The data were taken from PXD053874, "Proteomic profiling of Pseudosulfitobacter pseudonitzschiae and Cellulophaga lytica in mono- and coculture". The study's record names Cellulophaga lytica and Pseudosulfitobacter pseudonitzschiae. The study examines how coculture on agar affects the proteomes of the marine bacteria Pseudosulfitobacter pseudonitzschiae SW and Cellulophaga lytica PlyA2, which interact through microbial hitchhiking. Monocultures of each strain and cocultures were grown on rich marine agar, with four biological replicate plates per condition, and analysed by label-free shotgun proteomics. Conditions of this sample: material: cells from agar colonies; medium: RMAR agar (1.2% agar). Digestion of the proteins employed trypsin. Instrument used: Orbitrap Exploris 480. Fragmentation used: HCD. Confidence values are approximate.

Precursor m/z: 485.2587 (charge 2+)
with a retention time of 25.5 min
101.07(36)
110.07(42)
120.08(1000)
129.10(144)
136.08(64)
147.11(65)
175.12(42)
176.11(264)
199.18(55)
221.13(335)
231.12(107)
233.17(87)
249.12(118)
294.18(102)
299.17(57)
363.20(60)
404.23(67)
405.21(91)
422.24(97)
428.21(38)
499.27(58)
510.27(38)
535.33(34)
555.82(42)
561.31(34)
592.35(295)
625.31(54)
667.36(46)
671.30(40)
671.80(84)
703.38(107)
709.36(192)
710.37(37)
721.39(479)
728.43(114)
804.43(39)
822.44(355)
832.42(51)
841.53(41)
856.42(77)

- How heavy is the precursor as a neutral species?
  968.503 Da [(m/z − 1.00728) × 2].

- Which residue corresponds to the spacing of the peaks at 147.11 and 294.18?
  With a residue mass of 147.07, phenylalanine (F) matches the gap of 147.07.

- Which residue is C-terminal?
  Lysine, written K.

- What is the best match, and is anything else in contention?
  FTEGIQFK (confidence 0.99)

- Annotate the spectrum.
  120.08 = imm(F); 721.39 = y6; 822.44 = y7; 221.13 = a2; 592.35 = y5; 129.10 = y1-H2O; 249.12 = b2; 231.12 = b2-H2O; 703.38 = y6-H2O; 294.18 = y2; 422.24 = y3; 405.21 = y3-NH3; 404.23 = y3-H2O; 147.11 = y1; 299.17 = internal GIQ; 804.43 = y7-H2O; 428.21 = internal EGIQ; 101.07 = imm(Q); 535.33 = y4